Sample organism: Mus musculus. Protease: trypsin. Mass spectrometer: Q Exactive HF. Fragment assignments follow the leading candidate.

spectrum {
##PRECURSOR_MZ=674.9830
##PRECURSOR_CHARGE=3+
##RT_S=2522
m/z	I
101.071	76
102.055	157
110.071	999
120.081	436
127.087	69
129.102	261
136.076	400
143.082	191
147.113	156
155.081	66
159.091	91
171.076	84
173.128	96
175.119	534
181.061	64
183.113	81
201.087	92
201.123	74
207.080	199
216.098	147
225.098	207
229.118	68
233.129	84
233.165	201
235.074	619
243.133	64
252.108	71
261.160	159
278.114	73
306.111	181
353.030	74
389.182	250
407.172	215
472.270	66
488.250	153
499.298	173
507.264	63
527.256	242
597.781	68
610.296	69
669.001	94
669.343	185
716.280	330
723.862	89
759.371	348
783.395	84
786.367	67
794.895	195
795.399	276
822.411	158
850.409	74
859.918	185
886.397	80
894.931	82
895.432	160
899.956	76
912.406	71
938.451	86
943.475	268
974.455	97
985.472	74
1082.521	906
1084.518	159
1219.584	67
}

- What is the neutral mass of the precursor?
  With 1.00728 as the proton mass, (m/z − 1.00728) × 3 = 2021.927 Da.

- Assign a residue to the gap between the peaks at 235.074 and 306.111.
  The residue matching the gap of 71.037 is alanine (A), residue mass 71.037.

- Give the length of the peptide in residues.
  The peptide is 18 residues long.

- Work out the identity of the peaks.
  y1: 175.119
y7: 822.411
y8: 985.472
y9: 1082.521
y10: 1219.584
y10^2+: 610.296
y12^2+: 723.862
y13^2+: 759.371
y14^2+: 794.895
y16^2+: 894.931
y17^2+: 938.451
b2: 235.074
b3: 306.111
y15-H2O^2+: 850.409
b2-CH4SO: 171.076
a2: 207.080
a3: 278.114
AA internal: 143.082
SL-CO internal: 173.128
SL-H2O internal: 183.113
AE internal: 201.087
SL internal: 201.123
QS internal: 216.098
NH internal: 252.108
imm(Q): 101.071
imm(E): 102.055
imm(H): 110.071
imm(F): 120.081
imm(Y): 136.076
y14^2+ iso1: 795.399
y16^2+ iso1: 895.432

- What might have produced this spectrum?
  M(+15.99)SAEAALNHPYFQSLGDR (99%)

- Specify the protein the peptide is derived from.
  Cyclin-dependent kinase 18 (Cdk18, Q04899), residues 391 to 408.